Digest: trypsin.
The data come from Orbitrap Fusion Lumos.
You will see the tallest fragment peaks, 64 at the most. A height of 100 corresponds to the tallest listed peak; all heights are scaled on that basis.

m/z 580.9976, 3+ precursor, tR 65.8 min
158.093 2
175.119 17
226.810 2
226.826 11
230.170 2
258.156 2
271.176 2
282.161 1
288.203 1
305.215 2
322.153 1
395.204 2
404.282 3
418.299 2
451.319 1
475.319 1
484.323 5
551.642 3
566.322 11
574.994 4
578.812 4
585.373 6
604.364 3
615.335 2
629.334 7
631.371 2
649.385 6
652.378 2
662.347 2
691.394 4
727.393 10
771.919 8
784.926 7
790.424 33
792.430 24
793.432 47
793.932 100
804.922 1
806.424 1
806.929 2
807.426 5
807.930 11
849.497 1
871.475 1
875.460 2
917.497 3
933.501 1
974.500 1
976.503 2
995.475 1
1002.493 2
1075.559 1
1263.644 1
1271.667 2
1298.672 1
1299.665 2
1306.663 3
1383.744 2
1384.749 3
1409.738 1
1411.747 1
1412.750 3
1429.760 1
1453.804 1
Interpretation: [TMTpro]-LSGSVTVGETPVIR, carrying a sodium ion in place of a proton (+21.982 Da) at an undetermined site
Match probability: 90%
Precursor neutral mass: 1739.971 Da
Matched peaks:
175.119 y1
288.203 y2
484.323 y4
585.373 y5
662.347 y13(2+)
418.299 b1
649.385 b4
849.497 b6
158.093 y1-NH3
271.176 y2-NH3
875.460 y8-NH3
976.503 y9-NH3
1306.663 y13-NH3
631.371 b4-H2O
574.994 parent-H2O(3+)
305.215 tag ion